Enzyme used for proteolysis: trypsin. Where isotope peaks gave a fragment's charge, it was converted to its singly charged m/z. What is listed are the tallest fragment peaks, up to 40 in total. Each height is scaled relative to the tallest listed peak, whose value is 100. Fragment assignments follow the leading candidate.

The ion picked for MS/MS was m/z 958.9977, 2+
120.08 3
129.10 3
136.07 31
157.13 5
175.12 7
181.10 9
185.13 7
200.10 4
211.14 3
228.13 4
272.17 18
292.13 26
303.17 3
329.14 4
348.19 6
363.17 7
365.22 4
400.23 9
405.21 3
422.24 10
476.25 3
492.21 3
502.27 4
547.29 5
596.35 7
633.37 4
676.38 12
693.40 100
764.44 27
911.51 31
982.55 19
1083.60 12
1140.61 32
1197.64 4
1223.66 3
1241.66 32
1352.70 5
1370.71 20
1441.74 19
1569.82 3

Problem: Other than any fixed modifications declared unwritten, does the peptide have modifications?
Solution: The answer is no.

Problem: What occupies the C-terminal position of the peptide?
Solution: Arginine, written R.

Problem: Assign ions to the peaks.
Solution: 175.12 y1; 272.17 y2; 400.23 y3; 596.35 y5; 693.40 y6; 764.44 y7; 911.51 y8; 982.55 y9; 1083.60 y10; 1140.61 y11; 1241.66 y12; 1370.71 y13; 1441.74 y14; 185.13 b2; 348.19 b3; 476.25 b4; 547.29 b5; 676.38 y6-17; 1223.66 y12-18; 1352.70 y13-18; 157.13 a2; 200.10 QA internal; 228.13 VQ internal; 292.13 YQ internal; 329.14 QAE internal; 363.17 YQA internal; 365.22 APPV internal; 405.21 LYQ internal; 422.24 PPVQ internal; 492.21 YQAE internal; 120.08 immonium F; 136.07 immonium Y

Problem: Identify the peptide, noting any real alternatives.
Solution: ALYQAETGTAFAPPVQPR
Confidence: almost certain, 99%

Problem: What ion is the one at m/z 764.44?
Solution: The ion y7 accounts for m/z 764.44: the last 7 residues (APPVQPR), charge 1+.

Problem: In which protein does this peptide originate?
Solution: Bifunctional glutamate/proline--tRNA ligase (LOC118275379, A0A9R0DQN4, Spodoptera frugiperda), residues 1137 to 1154 (not unique: other genes encoding it, 1).

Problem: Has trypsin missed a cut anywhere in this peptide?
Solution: None were missed.